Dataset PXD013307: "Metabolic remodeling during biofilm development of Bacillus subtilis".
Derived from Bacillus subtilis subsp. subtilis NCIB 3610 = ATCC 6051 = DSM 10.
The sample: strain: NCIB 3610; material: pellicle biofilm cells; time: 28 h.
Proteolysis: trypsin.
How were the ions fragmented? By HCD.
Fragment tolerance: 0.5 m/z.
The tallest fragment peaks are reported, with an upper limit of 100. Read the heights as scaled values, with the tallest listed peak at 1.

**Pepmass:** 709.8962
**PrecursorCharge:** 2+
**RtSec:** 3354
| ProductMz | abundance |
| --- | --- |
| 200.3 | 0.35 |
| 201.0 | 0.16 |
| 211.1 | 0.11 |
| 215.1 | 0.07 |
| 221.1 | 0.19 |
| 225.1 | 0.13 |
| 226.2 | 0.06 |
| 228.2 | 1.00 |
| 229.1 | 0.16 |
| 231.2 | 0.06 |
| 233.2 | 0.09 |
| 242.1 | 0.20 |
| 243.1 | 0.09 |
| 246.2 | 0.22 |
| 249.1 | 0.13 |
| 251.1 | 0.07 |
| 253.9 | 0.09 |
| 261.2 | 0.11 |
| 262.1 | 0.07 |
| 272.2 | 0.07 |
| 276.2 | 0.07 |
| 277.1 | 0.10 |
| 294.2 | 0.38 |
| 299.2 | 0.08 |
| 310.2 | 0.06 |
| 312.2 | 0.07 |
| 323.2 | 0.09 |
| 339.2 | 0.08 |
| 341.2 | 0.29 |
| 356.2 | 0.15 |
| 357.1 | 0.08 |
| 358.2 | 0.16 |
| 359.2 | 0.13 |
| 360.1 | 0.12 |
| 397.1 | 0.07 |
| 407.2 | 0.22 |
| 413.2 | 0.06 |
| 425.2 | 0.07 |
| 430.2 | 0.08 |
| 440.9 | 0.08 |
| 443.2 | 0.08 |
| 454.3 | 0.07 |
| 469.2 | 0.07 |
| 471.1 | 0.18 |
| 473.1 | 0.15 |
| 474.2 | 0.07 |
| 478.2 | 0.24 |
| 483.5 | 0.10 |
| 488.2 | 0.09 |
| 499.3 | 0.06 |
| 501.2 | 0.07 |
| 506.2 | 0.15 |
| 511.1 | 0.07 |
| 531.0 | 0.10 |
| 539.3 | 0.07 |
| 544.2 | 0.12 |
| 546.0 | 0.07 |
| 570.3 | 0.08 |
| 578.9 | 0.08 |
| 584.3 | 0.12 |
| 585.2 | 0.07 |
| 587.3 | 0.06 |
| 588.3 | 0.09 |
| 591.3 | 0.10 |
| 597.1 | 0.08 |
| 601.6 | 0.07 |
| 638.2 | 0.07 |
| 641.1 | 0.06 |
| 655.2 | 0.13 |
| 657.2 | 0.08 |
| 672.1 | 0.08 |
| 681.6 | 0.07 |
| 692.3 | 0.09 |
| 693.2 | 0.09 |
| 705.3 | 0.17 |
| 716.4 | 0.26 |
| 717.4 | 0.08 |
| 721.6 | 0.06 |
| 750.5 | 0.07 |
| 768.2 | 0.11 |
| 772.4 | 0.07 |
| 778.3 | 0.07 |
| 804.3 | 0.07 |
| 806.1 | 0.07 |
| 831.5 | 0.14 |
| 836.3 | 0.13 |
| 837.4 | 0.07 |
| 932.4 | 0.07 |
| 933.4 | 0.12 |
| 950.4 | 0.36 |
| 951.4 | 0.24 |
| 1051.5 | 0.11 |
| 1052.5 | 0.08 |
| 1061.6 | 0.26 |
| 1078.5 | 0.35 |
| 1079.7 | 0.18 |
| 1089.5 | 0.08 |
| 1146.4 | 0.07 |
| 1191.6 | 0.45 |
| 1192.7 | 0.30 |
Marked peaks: 294.2 = y2; 407.2 = y3; 478.2 = y4; 591.3 = y5; 705.3 = y6; 836.3 = y7; 950.4 = y8; 1078.5 = y9; 1191.6 = y10; 228.2 = b2; 341.2 = b3; 469.2 = b4; 276.2 = y2-H2O; 277.1 = y2-NH3; 933.4 = y8-NH3; 211.1 = b2-NH3; 323.2 = b3-H2O; 837.4 = y7 isotope; 951.4 = y8 isotope; 1079.7 = y9 isotope; 1192.7 = y10 isotope
Proposed peptides: {"NIIQNMNLAIFK": 0.99}
Modified residues: none | Error: +1.9 ppm | Intensity explained: 38% | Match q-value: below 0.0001 | From protein: Sporulation kinase E (kinE, O31661) | Taxon: Bacillus subtilis | Residues the ladder does not order: N1-I2, F11-K12